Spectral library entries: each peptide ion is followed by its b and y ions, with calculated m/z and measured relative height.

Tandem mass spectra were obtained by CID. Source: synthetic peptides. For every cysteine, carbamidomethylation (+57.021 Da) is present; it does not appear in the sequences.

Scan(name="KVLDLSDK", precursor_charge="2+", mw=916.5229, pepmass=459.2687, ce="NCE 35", mz=[147.113, 228.171, 231.632, 262.140, 285.186, 341.255, 345.687, 349.172, 386.216, 395.221, 462.256, 569.366, 577.283, 656.398, 690.367, 771.425, 789.435], intensity=[56, 50, 1, 64, 1, 56, 3, 91, 1, 11, 42, 35, 167, 20, 999, 181, 927], label=["y(1)", "b(2)", "y(4)++", "y(2)", "b(5)++", "b(3)", "y(6)++", "y(3)", "b(7)++", "y(7)++", "y(4)", "b(5)", "y(5)", "b(6)", "y(6)", "b(7)", "y(7)"])

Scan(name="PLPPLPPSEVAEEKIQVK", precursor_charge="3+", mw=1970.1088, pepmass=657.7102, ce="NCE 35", mz=[187.624, 211.144, 244.166, 246.181, 308.197, 308.213, 372.734, 374.240, 405.250, 437.256, 487.324, 518.334, 522.308, 615.386, 615.419, 630.346, 712.439, 727.398, 742.903, 744.461, 783.940, 799.445, 799.471, 832.467, 863.475, 873.504, 880.993, 913.009, 928.514, 937.535, 944.541, 1027.582, 1043.609, 1098.619, 1172.652, 1259.684, 1356.705, 1356.737, 1566.874], intensity=[1, 39, 6, 4, 21, 21, 7, 4, 10, 7, 15, 14, 19, 34, 34, 64, 11, 70, 13, 31, 26, 22, 22, 195, 19, 27, 999, 20, 12, 18, 9, 2, 5, 3, 1, 1, 2, 2, 1], label=["y(3)++", "b(2)", "y(4)++", "y(2)", "b(3)", "y(5)++", "y(6)++", "y(3)", "b(4)", "y(7)++", "y(4)", "b(5)", "y(9)++", "b(6)", "y(5)", "y(11)++", "b(7)", "y(13)++", "b(14)++", "y(6)", "y(14)++", "b(15)++", "b(8)", "y(15)++", "b(16)++", "y(7)", "y(16)++", "b(17)++", "b(9)", "y(17)++", "y(8)", "b(10)", "y(9)", "b(11)", "y(10)", "y(11)", "b(13)", "y(12)", "y(14)"])

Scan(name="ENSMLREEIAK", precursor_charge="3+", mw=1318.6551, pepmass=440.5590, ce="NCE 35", mz=[147.113, 166.121, 218.150, 244.093, 295.163, 331.125, 331.234, 373.214, 429.756, 430.700, 460.277, 462.165, 495.276, 538.792, 551.763, 575.249, 587.282, 589.319, 595.814, 731.350, 745.420, 858.504, 860.393], intensity=[5, 1, 8, 192, 5, 20, 20, 184, 277, 103, 14, 1, 90, 999, 1, 6, 4, 26, 10, 1, 10, 1, 1], label=["y(1)", "y(3)++", "y(2)", "b(2)", "y(5)++", "b(3)", "y(3)", "y(6)++", "y(7)++", "b(7)++", "y(4)", "b(4)", "y(8)++", "y(9)++", "b(9)++", "b(5)", "b(10)++", "y(5)", "y(10)++", "b(6)", "y(6)", "y(7)", "b(7)"])

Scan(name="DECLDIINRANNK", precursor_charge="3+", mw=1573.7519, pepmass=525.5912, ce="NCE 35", mz=[188.103, 245.077, 261.156, 301.672, 358.694, 375.199, 405.107, 415.236, 446.236, 471.778, 518.192, 529.291, 565.269, 585.833, 602.337, 633.218, 657.809, 665.848, 714.830, 716.380, 730.370, 746.303, 829.464, 859.387, 942.548, 973.430, 1057.575, 1129.531, 1330.690], intensity=[1, 118, 9, 4, 27, 10, 75, 62, 16, 91, 46, 13, 12, 282, 12, 18, 32, 999, 12, 13, 13, 10, 11, 5, 1, 2, 1, 1, 1], label=["y(3)++", "b(2)", "y(2)", "y(5)++", "y(6)++", "y(3)", "b(3)", "y(7)++", "y(4)", "y(8)++", "b(4)", "y(9)++", "b(9)++", "y(10)++", "y(5)", "b(5)", "b(11)++", "y(11)++", "b(12)++", "y(6)", "y(12)++", "b(6)", "y(7)", "b(7)", "y(8)", "b(8)", "y(9)", "b(9)", "y(11)"])

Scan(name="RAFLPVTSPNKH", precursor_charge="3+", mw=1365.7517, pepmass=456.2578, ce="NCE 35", mz=[156.077, 188.111, 199.611, 228.146, 244.653, 248.137, 284.172, 291.653, 293.179, 342.177, 342.713, 375.214, 393.237, 398.215, 436.753, 440.238, 485.279, 488.298, 495.267, 542.301, 582.299, 585.351, 605.833, 606.348, 683.347, 684.419, 782.416, 785.467, 872.499, 879.468, 1083.595, 1139.621], intensity=[83, 1, 2, 3, 15, 65, 19, 135, 380, 188, 188, 54, 145, 23, 31, 210, 1, 999, 292, 7, 222, 13, 21, 21, 481, 521, 46, 77, 71, 17, 9, 1], label=["y(1)", "b(3)++", "y(3)++", "b(2)", "b(4)++", "y(4)++", "y(2)", "y(5)++", "b(5)++", "y(6)++", "b(6)++", "b(3)", "b(7)++", "y(3)", "b(8)++", "y(8)++", "b(9)++", "b(4)", "y(4)", "b(10)++", "y(5)", "b(5)", "y(11)++", "b(11)++", "y(6)", "b(6)", "y(7)", "b(7)", "b(8)", "y(8)", "b(10)", "y(10)"])